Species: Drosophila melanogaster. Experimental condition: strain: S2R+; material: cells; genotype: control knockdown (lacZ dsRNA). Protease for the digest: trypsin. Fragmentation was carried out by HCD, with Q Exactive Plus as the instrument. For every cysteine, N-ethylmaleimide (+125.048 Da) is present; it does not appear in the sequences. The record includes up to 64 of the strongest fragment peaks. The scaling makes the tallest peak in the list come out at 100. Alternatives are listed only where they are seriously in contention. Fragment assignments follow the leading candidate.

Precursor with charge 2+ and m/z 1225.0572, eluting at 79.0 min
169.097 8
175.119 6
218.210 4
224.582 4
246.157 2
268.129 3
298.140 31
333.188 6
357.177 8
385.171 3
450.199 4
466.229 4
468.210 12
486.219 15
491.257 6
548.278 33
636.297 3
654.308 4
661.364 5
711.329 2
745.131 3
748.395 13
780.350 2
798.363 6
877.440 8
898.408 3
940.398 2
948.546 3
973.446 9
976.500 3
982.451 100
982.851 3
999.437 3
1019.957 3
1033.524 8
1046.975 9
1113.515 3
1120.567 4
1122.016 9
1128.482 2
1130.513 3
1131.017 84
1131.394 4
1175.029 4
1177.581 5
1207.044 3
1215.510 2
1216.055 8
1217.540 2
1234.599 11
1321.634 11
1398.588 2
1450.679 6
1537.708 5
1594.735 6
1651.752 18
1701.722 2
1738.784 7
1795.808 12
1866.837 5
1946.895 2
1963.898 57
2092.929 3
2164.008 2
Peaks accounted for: y23++ = 982.451, y26++ = 1131.017, y23+ = 1963.898, y6+ = 548.278, internal PAE = 298.140, y19+ = 1651.752, b5+ = 486.219, y8+ = 748.395, y21+ = 1795.808, b5-H2O+ = 468.210, y15+ = 1321.634, y14+ = 1234.599, y23-H2O++ = 973.446, y24++ = 1046.975, y26-H2O++ = 1122.016, b4+ = 357.177, internal PA = 169.097, y9+ = 877.440, y11+ = 1033.524, precursor-H2O++ = 1216.055, y20+ = 1738.784, y1+ = 175.119, y5+ = 491.257, y3+ = 333.188, y18+ = 1594.735, y16+ = 1450.679, b9+ = 798.363, y13+ = 1177.581, y22+ = 1866.837, y17+ = 1537.708, y7+ = 661.364, internal PAEPA = 466.229, y12+ = 1120.567, b7+ = 654.308, internal SPAE = 385.171, b7-H2O+ = 636.297, y21++ = 898.408, b3-H2O+ = 268.129, y10+ = 976.500, b12+ = 999.437, y24+ = 2092.929, y2+ = 246.157, b8+ = 711.329, b9-H2O+ = 780.350, b20+ = 1701.722, b17-H2O+ = 1398.588, b14+ = 1215.510, b13+ = 1128.482
Proposed sequence: TSPAEPAGSGGSESGGSGVESIGGTSAR (prob. 0.99)
Modified residues: none
Molecular formula: C96H157N31O44
Error: -0.1 ppm
Intensity explained: 93%
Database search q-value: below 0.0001
Protein match: Protein purity of essence (poe, Q9VLT5)
Precursor neutral mass: 2448.100 Da
Residues the ladder does not order: T1-S2, P3-A4, G24-T25